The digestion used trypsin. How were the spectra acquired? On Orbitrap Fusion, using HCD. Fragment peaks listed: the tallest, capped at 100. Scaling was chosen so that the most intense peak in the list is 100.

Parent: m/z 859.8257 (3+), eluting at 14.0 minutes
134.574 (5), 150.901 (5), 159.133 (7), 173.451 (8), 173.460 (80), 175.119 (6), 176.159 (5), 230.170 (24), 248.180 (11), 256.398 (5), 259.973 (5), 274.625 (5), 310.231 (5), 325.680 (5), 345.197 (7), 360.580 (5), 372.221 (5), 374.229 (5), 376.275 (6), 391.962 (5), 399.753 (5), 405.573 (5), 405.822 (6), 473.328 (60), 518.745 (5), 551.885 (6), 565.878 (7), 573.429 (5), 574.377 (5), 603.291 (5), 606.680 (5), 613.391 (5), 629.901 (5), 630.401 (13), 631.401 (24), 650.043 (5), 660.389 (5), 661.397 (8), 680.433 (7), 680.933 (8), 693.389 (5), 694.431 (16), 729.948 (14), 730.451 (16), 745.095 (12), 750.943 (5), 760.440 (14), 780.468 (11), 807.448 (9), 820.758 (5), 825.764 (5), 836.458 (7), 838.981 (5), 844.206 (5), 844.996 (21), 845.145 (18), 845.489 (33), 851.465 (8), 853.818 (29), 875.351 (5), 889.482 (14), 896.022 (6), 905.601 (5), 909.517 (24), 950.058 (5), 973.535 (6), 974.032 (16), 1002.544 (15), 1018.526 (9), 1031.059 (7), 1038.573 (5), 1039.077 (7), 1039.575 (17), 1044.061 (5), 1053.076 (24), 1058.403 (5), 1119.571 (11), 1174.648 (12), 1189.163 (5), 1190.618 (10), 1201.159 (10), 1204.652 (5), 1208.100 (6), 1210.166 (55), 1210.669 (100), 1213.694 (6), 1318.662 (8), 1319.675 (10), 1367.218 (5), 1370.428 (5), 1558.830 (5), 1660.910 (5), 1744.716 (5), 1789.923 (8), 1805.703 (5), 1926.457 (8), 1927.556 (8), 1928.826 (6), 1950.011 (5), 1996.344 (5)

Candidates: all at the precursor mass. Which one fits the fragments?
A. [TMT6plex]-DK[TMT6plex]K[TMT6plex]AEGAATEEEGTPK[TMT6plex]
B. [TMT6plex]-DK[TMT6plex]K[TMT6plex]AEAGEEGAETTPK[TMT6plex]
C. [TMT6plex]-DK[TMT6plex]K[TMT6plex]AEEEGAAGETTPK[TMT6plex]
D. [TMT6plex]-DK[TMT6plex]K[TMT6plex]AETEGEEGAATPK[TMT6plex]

Answer: A
Matched b and y ions: 21 for A, 11 for B, 9 for C and 10 for D.

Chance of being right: 99%
Ion assignments: y1 +K[TMT6plex] = 376.275, y2 +P = 473.328, y3 +T = 574.377, y4 +G = 631.401, y5 +E = 760.440, y6 +E = 889.482, y7 +E = 1018.526, y8 +T = 1119.571, y9 +A = 1190.618, y11 +GA = 1318.662, y15³⁺ = 745.095, b1 +[TMT6plex]-D = 345.197, b4²⁺ +K[TMT6plex]K[TMT6plex]A = 565.878, b5²⁺ +E = 630.401, b7²⁺ +GA = 694.431, b8²⁺ +A = 729.948, b9²⁺ +T = 780.468, b10²⁺ +E = 844.996, b11²⁺ +E = 909.517, b12²⁺ +E = 974.032, b13²⁺ +G = 1002.544, b14²⁺ +T = 1053.076, y4-H2O = 613.391, b14-H2O²⁺ = 1044.061, precursor-H2O³⁺ = 853.818, whole tag = 230.170, b8²⁺ M+1 = 730.451, y11 M+1 = 1319.675